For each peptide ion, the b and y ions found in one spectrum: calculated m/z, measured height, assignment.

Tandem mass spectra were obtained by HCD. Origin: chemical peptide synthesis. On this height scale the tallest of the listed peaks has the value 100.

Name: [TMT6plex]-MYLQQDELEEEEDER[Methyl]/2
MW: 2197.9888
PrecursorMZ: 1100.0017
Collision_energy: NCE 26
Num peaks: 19
189.135 18 y1
318.177 100 y2
361.211 24 b1
524.274 16 b2
562.247 8 y4
637.358 23 b3
691.289 11 y5
765.417 21 b4
820.332 8 y6
893.475 12 b5
949.375 9 y7
1008.502 39 b6
1062.459 14 y8
1137.545 8 b7
1191.501 19 y9
1250.629 13 b8
1306.528 10 y10
1379.671 8 b9
1881.826 33 b13

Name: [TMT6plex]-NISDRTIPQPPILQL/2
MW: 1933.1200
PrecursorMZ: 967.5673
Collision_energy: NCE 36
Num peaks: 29
132.102 4 y1
260.160 11 y2
344.213 28 b1
373.245 6 y3
457.297 13 b2
515.298 20 b7++
544.329 10 b3
563.825 14 b8++
583.381 8 y5
627.854 100 b9++
659.356 29 b4
676.380 90 b10++
680.434 93 y6
724.907 64 b11++
781.449 72 b12++
815.457 7 b5
837.991 33 b13++
902.020 24 b14++
905.545 4 y8
916.505 8 b6
1029.589 18 b7
1126.642 4 b8
1254.700 50 b9
1275.778 10 y11
1390.805 2 y12
1477.837 5 y13
1561.890 4 b12
1590.921 3 y14
1674.974 2 b13

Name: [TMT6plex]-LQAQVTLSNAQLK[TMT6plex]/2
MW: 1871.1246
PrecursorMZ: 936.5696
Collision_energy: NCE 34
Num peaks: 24
343.254 77 b1
376.276 100 y1
471.313 80 b2
489.360 47 y2
542.350 48 b3
617.418 29 y3
670.409 90 b4
688.456 29 y4
769.477 71 b5
802.498 26 y5
870.525 46 b6
889.530 64 y6
983.609 32 b7
1002.615 29 y7
1070.641 15 b8
1103.662 67 y8
1184.684 11 b9
1202.731 34 y9
1255.721 17 b10
1330.789 24 y10
1383.779 19 b11
1401.826 26 y11
1496.863 11 b12
1529.885 17 y12

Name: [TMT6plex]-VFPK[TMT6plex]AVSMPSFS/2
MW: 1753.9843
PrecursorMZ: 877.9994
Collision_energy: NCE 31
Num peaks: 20
253.118 12 y2
329.239 37 b1
340.150 3 y3
437.203 47 y4
476.307 27 b2
550.865 38 b6++
568.244 6 y5
594.381 63 b7++
659.901 100 b8++
708.428 6 b9++
713.884 1 y11++
751.944 34 b10++
825.478 22 b11++
930.618 2 b4
1001.655 4 b5
1100.723 5 b6
1187.755 8 b7
1279.692 8 y10
1318.796 11 b8
1426.760 6 y11

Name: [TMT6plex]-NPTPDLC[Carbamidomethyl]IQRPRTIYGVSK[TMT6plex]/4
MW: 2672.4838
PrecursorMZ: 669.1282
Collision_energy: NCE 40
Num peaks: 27
344.213 100 b1
376.276 53 y1
441.266 6 b2
463.308 58 y2
542.314 40 b3
549.668 3 y12+++
559.973 2 b12+++
562.376 12 y3
603.012 4 y13+++
619.398 37 y4
625.377 30 y9++
631.351 4 b14+++
640.707 70 y14+++
711.400 21 y16+++
712.880 5 b10++
754.393 77 b5
767.457 6 y11++
777.433 41 y18+++
782.461 30 y5
839.456 38 b12++
867.477 27 b6
904.014 5 y13++
960.556 10 y14++
996.593 8 y7
1027.508 10 b7
1066.596 17 y16++
1165.646 5 y18++

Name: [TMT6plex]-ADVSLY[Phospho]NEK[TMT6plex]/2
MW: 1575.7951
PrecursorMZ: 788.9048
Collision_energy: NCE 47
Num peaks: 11
301.207 19 b1
376.276 20 y1
416.234 100 b2
505.318 7 y2
515.303 21 b3
602.335 29 b4
619.361 7 y3
715.419 10 b5
862.391 3 y4
958.448 2 b6
1062.507 2 y6

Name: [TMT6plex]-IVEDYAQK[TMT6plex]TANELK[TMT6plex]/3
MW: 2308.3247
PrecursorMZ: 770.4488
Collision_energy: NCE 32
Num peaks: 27
343.254 57 b1
376.276 36 y1
442.323 21 b2
489.360 31 y2
571.365 17 b3
618.402 11 y3
631.398 19 y7++
686.392 74 b4
695.427 16 y8++
703.408 41 b8++
730.945 15 y9++
732.445 23 y4
753.932 26 b9++
789.451 21 b10++
803.482 21 y5
812.477 100 y10++
846.472 13 b11++
849.456 9 b5
869.991 22 y11++
904.530 22 y6
910.993 32 b12++
920.493 9 b6
934.512 25 y12++
967.535 19 b13++
984.046 61 y13++
1048.551 6 b7
1261.788 2 y7

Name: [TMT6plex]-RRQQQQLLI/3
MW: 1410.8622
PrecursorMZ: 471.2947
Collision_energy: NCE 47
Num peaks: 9
132.102 17 y1
245.186 3 y2
271.690 3 b2++
335.719 7 b3++
399.748 44 b4++
463.778 100 b5++
513.806 95 y8++
527.807 37 b6++
584.349 3 b7++

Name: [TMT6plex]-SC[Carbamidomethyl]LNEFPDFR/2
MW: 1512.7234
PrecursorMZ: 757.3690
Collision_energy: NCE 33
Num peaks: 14
175.119 8 y1
317.202 4 b1
322.187 100 y2
477.233 4 b2
534.267 3 y4
590.317 4 b3
681.336 8 y5
704.360 5 b4
833.402 20 b5
924.421 2 y7
980.471 13 b6
1037.505 1 y8
1192.551 30 b8
1197.536 2 y9